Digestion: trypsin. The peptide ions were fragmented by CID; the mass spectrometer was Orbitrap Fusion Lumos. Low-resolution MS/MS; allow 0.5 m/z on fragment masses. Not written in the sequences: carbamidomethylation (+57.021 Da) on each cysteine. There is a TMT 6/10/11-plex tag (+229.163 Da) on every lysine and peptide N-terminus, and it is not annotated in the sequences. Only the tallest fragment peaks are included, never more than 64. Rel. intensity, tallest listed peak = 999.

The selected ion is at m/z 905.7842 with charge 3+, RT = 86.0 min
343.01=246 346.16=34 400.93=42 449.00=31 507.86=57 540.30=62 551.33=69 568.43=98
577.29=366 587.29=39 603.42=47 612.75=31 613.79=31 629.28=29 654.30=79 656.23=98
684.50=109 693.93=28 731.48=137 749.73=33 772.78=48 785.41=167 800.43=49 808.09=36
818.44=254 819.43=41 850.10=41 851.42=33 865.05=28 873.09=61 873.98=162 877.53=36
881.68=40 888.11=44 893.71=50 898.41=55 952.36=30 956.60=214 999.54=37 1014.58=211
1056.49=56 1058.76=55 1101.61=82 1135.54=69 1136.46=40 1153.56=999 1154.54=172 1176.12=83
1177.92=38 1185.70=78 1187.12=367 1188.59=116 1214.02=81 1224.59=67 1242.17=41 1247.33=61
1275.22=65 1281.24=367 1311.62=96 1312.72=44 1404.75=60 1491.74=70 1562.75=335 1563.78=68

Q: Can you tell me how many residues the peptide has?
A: Number of residues: 25.

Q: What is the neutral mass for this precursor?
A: (m/z − 1.00728) × 3 = 2714.331 Da.

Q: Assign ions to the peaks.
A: y4 at 346.16, y6 at 540.30, y12-H2O++ at 568.43, y12++ at 577.29, b3 at 603.42, y13++ at 612.75, y7 at 654.30, y14++ at 656.23, b4 at 731.48, y8 at 785.41, b5-H2O at 800.43, y17++ at 808.09, b5 at 818.44, b5 iso1 at 819.43, b15-H2O++ at 850.10, y18++ at 851.42, y9 at 898.41, y10 at 999.54, b7 at 1014.58, y11 at 1056.49, b8 at 1101.61, y12-H2O at 1135.54, y12-H2O iso1 at 1136.46, y12 at 1153.56, y12 iso1 at 1154.54, b21++ at 1185.70, y24++ at 1187.12, b9 at 1188.59, b22++ at 1214.02, y13 at 1224.59, y14 at 1311.62, y14 iso1 at 1312.72, b11 at 1404.75, b12 at 1491.74, b13 at 1562.75, b13 iso1 at 1563.78

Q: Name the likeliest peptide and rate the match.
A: {"IPYQSPVSSSESAPGTIMNGHGGGR": 0.99}

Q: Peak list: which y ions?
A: y4, y6, y7, y8, y9, y10, y11, y12, y13, y14, y17, y18 and y24.